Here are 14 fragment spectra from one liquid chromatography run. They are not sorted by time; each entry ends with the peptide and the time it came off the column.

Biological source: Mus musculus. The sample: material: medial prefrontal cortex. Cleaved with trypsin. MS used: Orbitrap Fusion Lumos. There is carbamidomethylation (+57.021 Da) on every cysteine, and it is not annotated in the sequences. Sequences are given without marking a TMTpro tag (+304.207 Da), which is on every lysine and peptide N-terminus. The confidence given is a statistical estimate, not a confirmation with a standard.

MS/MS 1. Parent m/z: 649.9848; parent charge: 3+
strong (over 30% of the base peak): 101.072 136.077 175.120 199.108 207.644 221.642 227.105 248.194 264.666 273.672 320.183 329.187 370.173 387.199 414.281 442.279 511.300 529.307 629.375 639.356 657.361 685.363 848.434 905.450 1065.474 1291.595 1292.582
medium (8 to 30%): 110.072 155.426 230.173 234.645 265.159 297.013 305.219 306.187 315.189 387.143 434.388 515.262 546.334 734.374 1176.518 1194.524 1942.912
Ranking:
1) HSQPECGYGLQPDR - confident, 99%
Annotation: Q immonium (101.072) | H immonium (110.072) | Y immonium (136.077) | y1+ (175.120) | int PE-CO (199.108) | b1++ (221.642) | int PE (227.105) | b2++ (265.159) | b3-H2O++ (320.183) | b3++ (329.187) | y3-NH3+ (370.173) | y3+ (387.199) | a1+ (414.281) | b1+ (442.279) | b2-H2O+ (511.300) | y4+ (515.262) | b2+ (529.307) | a3+ (629.375) | b3-H2O+ (639.356) | b3+ (657.361) | y6+ (685.363) | y7+ (848.434) | y8+ (905.450) | y9+ (1065.474) | y10-H2O+ (1176.518) | y10+ (1194.524) | y11+ (1291.595)
Elution time: 22.3 minutes

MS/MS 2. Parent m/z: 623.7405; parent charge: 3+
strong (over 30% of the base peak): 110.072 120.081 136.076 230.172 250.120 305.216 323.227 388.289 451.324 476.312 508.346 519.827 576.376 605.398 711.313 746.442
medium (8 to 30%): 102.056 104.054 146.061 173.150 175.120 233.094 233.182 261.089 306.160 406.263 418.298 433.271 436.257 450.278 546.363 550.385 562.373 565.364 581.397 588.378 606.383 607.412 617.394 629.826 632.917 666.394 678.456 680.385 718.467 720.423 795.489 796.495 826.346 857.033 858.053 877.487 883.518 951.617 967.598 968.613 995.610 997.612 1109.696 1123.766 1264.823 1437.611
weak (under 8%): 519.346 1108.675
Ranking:
1) KVDSILPGK - confident, 99%
Annotation: intact tag (305.216) | y1+ (451.324) | b3++ (476.312) | y2+ (508.346) | b4++ (519.827) | b5++ (576.376) | y3-NH3+ (588.378) | y3+ (605.398) | b6++ (632.917) | b3+ (951.617) | b6+ (1264.823)
Elution time: 35.1 minutes

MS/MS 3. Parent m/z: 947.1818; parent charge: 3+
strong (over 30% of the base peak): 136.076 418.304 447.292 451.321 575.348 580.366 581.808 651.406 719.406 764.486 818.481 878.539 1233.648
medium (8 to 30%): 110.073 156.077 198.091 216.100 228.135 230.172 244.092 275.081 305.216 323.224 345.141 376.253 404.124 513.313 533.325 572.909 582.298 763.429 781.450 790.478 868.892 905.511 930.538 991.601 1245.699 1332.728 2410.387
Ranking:
1) AAQSGVSQEAVCNEIINIAEK - confident, 99%
Annotation: int QS-H2O (198.091) | int QS (216.100) | int IN (228.135) | int NE (244.092) | int CN (275.081) | intact tag (305.216) | int SQE (345.141) | b1+ (376.253) | int CNE (404.124) | b2+ (447.292) | y1+ (451.321) | b3+ (575.348) | y2+ (580.366) | y3+ (651.406) | b5+ (719.406) | y4+ (764.486) | a6+ (790.478) | b6+ (818.481) | y5+ (878.539) | b7+ (905.511) | y6+ (991.601) | b10+ (1233.648) | b11+ (1332.728)
Elution time: 49.9 minutes

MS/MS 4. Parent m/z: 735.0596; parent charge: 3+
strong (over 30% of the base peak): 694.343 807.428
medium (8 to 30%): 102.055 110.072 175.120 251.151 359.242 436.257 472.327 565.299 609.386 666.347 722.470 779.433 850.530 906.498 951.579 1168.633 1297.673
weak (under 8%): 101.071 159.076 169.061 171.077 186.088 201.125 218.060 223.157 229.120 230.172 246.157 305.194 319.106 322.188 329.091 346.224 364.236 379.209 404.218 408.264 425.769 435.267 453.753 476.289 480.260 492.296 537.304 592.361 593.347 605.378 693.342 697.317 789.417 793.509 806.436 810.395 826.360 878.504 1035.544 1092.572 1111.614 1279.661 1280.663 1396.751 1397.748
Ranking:
1) MEEIVEGCTGALHILAR - confident, 99%
Annotation: E immonium (102.055) | H immonium (110.072) | int TG (159.076) | y1+ (175.120) | int VE-CO (201.125) | int GC (218.060) | int LH-CO (223.157) | int VE (229.120) | y2+ (246.157) | int LH (251.151) | y5++ (305.194) | int GCT (319.106) | int ALH (322.188) | y3+ (359.242) | int LHI (364.236) | int GALH (379.209) | a1+ (408.264) | y8++ (425.769) | b1+ (436.257) | y4+ (472.327) | y9++ (476.289) | a2+ (537.304) | b2+ (565.299) | y5-NH3+ (592.361) | y5+ (609.386) | a3+ (666.347) | b3+ (694.343) | y6+ (722.470) | a4+ (779.433) | b4-H2O+ (789.417) | y7+ (793.509) | b4+ (807.428) | y8+ (850.530) | a5+ (878.504) | b5+ (906.498) | y9+ (951.579) | b6+ (1035.544) | b7+ (1092.572) | y10+ (1111.614) | y11+ (1168.633) | y12-H2O+ (1279.661) | y12-H2O+ M+1 (1280.663) | y12+ (1297.673) | y13+ (1396.751) | y13+ M+1 (1397.748)
Elution time: 48.9 minutes

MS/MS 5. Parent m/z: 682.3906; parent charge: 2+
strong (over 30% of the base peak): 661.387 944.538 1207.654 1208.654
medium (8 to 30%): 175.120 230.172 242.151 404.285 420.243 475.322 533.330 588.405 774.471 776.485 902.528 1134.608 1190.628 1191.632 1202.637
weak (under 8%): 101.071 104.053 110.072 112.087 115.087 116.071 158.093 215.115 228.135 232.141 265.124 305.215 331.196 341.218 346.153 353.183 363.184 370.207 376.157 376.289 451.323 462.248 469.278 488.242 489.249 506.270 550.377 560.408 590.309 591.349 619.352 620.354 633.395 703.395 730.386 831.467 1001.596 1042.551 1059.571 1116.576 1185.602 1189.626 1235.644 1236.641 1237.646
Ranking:
1) DIQIQVMGR - confident, 99%
Annotation: Q immonium (101.071) | M immonium (104.053) | R-NH3 immonium (112.087) | y1-NH3+ (158.093) | y1+ (175.120) | y2-NH3+ (215.115) | y2+ (232.141) | intact tag (305.215) | int IQV (341.218) | y3-NH3+ (346.153) | y3+ (363.184) | int QIQ (370.207) | b1+ (420.243) | y4+ (462.248) | int QIQV (469.278) | b2+ (533.330) | y5+ (590.309) | a3+ (633.395) | b3+ (661.387) | y6+ (703.395) | b4+ (774.471) | b5+ (902.528) | y8+ (944.538) | b6+ (1001.596)
Elution time: 37.7 minutes

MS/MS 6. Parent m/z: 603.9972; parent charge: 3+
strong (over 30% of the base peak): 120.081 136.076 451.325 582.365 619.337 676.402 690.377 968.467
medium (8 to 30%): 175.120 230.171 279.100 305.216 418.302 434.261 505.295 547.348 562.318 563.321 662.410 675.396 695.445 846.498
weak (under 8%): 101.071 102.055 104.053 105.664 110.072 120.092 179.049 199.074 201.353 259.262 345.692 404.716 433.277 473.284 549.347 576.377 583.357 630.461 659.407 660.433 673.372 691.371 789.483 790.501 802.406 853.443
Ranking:
1) EANAYDFIMK - confident, 99%
Annotation: E immonium (102.055) | M immonium (104.053) | F immonium (120.081) | Y immonium (136.076) | int YD (279.100) | intact tag (305.216) | b1+ (434.261) | y1+ (451.325) | b2+ (505.295) | y2+ (582.365) | b3+ (619.337) | b4+ (690.377) | y3+ (695.445) | b5+ (853.443) | b6+ (968.467)
Elution time: 46.7 minutes

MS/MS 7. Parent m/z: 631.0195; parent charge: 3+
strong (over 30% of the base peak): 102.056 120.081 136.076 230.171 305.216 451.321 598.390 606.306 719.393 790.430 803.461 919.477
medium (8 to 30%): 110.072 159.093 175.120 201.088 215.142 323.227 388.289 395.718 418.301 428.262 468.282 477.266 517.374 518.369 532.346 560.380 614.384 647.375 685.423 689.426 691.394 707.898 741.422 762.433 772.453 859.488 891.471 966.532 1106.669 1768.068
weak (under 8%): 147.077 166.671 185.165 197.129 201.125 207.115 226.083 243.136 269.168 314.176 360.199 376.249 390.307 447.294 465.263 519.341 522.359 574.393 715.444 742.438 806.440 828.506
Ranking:
1) GDELAELSSSFK - confident, 99%
Annotation: E immonium (102.056) | F immonium (120.081) | int AE (201.088) | int LS (201.125) | int EL-CO (215.142) | int EL (243.136) | intact tag (305.216) | y1+ (451.321) | b2+ (477.266) | y2+ (598.390) | b3+ (606.306) | y3+ (685.423) | a4+ (691.394) | y10++ (707.898) | b4+ (719.393) | a5+ (762.433) | y4+ (772.453) | b5+ (790.430) | y5+ (859.488) | b6+ (919.477)
Elution time: 48.8 minutes

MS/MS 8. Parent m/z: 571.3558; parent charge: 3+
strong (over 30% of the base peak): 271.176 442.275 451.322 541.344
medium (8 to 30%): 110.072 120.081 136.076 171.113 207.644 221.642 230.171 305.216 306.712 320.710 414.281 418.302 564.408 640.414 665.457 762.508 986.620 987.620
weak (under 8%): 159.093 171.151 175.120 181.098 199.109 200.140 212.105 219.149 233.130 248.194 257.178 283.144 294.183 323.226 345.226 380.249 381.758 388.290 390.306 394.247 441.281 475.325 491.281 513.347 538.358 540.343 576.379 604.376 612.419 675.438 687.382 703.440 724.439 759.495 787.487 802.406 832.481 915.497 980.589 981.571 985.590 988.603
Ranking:
1) HVVFYPTLK - confident, 99%
Annotation: H immonium (110.072) | F immonium (120.081) | Y immonium (136.076) | int PT-CO (171.113) | int PT-H2O (181.098) | int PT (199.109) | b1++ (221.642) | b2++ (271.176) | intact tag (305.216) | b3++ (320.710) | y4++ (381.758) | b4++ (394.247) | a1+ (414.281) | b1+ (442.275) | y1+ (451.322) | a2+ (513.347) | b2+ (541.344) | y2+ (564.408) | a3+ (612.419) | b3+ (640.414) | y3+ (665.457) | y4+ (762.508) | b4+ (787.487)
Elution time: 37.8 minutes

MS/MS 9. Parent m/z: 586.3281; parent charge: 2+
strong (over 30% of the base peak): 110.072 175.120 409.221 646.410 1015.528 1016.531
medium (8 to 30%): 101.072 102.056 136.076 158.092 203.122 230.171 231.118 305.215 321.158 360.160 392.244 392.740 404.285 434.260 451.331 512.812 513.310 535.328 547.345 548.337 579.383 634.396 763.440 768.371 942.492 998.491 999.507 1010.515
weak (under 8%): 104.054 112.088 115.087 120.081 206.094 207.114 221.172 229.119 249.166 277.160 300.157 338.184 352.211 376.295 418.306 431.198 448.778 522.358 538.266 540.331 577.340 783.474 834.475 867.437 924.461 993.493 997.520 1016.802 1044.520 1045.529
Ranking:
1) VMVEAYR - confident, 99%
Annotation: E immonium (102.056) | M immonium (104.054) | R-NH3 immonium (112.088) | Y immonium (136.076) | y1-NH3+ (158.092) | y1+ (175.120) | int VEA (300.157) | intact tag (305.215) | y2-NH3+ (321.158) | y2+ (338.184) | int MVE (360.160) | a1+ (376.295) | b1+ (404.285) | y3+ (409.221) | int MVEA (431.198) | b2+ (535.328) | y4+ (538.266) | b3+ (634.396) | b4+ (763.440) | y6+ (768.371) | b5+ (834.475)
Elution time: 32.1 minutes

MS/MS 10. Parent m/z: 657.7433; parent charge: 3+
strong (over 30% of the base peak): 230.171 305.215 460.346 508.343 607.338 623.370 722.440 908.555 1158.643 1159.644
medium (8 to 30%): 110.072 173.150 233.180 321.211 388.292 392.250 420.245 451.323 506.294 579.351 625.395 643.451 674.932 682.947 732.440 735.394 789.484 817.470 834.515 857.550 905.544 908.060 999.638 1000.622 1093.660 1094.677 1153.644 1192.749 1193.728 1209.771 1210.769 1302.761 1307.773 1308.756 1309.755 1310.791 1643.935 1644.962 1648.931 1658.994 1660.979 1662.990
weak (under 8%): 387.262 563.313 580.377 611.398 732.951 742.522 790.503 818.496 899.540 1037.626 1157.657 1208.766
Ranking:
1) SNTPIKVDGK - confident, 99%
Annotation: intact tag (305.215) | b1+ (392.250) | y1+ (451.323) | b2+ (506.294) | y2+ (508.343) | a3+ (579.351) | b3+ (607.338) | y3+ (623.370) | b6++ (625.395) | int PIK (643.451) | b7++ (674.932) | y7++ (682.947) | y4+ (722.440) | b8++ (732.440) | int PIKV (742.522) | a5+ (789.484) | b5+ (817.470) | int PIKVD (857.550)
Elution time: 26.9 minutes

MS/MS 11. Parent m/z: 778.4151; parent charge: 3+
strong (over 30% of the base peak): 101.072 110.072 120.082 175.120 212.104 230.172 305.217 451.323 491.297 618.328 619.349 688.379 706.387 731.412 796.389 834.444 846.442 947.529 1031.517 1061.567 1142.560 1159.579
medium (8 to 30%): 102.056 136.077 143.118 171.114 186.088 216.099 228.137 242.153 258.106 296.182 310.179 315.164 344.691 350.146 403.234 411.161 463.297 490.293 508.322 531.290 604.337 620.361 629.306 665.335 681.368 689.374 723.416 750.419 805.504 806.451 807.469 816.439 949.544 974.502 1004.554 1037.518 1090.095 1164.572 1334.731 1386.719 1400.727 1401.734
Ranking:
1) WQSQLGGLQGQDLSQVER - confident, 99%
Annotation: Q immonium (101.072) | E immonium (102.056) | int LG-CO (143.118) | int LG (171.114) | y1+ (175.120) | int QG (186.088) | int QS (216.099) | int QV (228.137) | int QL (242.153) | intact tag (305.217) | y3+ (403.234) | a1+ (463.297) | b1+ (491.297) | y4+ (531.290) | y5+ (618.328) | b2+ (619.349) | y12++ (665.335) | b3-H2O+ (688.379) | b3-NH3+ (689.374) | b3+ (706.387) | y6+ (731.412) | a4+ (806.451) | b4-H2O+ (816.439) | b4+ (834.444) | y7+ (846.442) | b5+ (947.529) | y8+ (974.502) | b6+ (1004.554) | y9+ (1031.517) | b7+ (1061.567) | y10-NH3+ (1142.560) | y10+ (1159.579) | y13+ (1386.719)
Elution time: 43.5 minutes

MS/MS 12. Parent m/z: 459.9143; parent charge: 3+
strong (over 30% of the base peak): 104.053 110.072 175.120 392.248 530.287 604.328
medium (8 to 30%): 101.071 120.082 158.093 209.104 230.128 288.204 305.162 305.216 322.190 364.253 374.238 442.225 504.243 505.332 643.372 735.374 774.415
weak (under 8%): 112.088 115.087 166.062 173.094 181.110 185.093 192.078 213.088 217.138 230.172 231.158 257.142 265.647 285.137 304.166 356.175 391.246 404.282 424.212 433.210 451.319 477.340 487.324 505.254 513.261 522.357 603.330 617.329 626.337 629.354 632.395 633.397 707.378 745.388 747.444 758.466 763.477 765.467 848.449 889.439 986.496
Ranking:
1) SPDMLAHFR - confident, 99%
Annotation: M immonium (104.053) | H immonium (110.072) | R-NH3 immonium (112.088) | F immonium (120.082) | y1-NH3+ (158.093) | y1+ (175.120) | int AH-CO (181.110) | int PD-CO (185.093) | int AH (209.104) | int PD (213.088) | y3++ (230.128) | int HF-CO (257.142) | y4++ (265.647) | int HF (285.137) | y2-NH3+ (305.162) | intact tag (305.216) | y2+ (322.190) | int AHF (356.175) | a1+ (364.253) | b1+ (392.248) | y3-NH3+ (442.225) | y4-NH3+ (513.261) | y4+ (530.287) | b3+ (604.328) | y5-NH3+ (626.337) | y5+ (643.372) | a4+ (707.378) | b4+ (735.374) | y6+ (774.415) | b5+ (848.449) | y7+ (889.439) | y8+ (986.496)
Elution time: 34.3 minutes

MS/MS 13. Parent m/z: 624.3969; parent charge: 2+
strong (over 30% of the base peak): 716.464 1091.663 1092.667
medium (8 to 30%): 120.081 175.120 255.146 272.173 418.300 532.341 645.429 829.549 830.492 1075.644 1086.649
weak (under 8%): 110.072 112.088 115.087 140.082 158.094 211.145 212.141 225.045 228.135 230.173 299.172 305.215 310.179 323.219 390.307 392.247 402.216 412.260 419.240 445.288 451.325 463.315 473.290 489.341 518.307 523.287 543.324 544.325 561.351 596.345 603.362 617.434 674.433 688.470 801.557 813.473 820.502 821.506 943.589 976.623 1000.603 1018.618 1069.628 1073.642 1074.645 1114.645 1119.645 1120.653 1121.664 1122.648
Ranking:
1) LNLALFPR - confident, 99%
Annotation: R-NH3 immonium (112.088) | F immonium (120.081) | y1-NH3+ (158.094) | y1+ (175.120) | y2-NH3+ (255.146) | y2+ (272.173) | int NLA (299.172) | intact tag (305.215) | a1+ (390.307) | y3-NH3+ (402.216) | int NLAL (412.260) | b1+ (418.300) | y3+ (419.240) | b2+ (532.341) | y5+ (603.362) | a3+ (617.434) | b3+ (645.429) | a4+ (688.470) | b4+ (716.464) | a5+ (801.557) | b5+ (829.549) | y7+ (830.492) | b6+ (976.623)
Elution time: 50.1 minutes

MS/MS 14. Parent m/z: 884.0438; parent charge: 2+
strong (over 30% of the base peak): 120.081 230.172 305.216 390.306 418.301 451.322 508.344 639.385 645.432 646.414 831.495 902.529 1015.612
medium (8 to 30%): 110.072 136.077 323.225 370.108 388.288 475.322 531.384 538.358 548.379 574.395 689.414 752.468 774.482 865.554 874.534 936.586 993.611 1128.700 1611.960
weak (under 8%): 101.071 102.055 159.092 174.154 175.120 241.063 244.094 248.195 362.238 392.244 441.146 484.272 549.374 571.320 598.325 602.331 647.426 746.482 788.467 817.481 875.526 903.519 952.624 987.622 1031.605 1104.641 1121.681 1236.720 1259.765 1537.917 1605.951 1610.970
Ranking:
1) LLDQGALLMGK - confident, 99%
Annotation: Q immonium (101.071) | int DQ (244.094) | intact tag (305.216) | a1+ (390.306) | b1+ (418.301) | y1+ (451.322) | y2+ (508.344) | b2+ (531.384) | y3+ (639.385) | b3+ (646.414) | y4+ (752.468) | b4+ (774.482) | b5+ (831.495) | y5+ (865.554) | a6+ (874.534) | prec-NH3++ (875.526) | b6+ (902.529) | y6+ (936.586) | a7+ (987.622) | y7+ (993.611) | b7+ (1015.612) | y8-NH3+ (1104.641) | y8+ (1121.681) | b8+ (1128.700)
Elution time: 51.9 minutes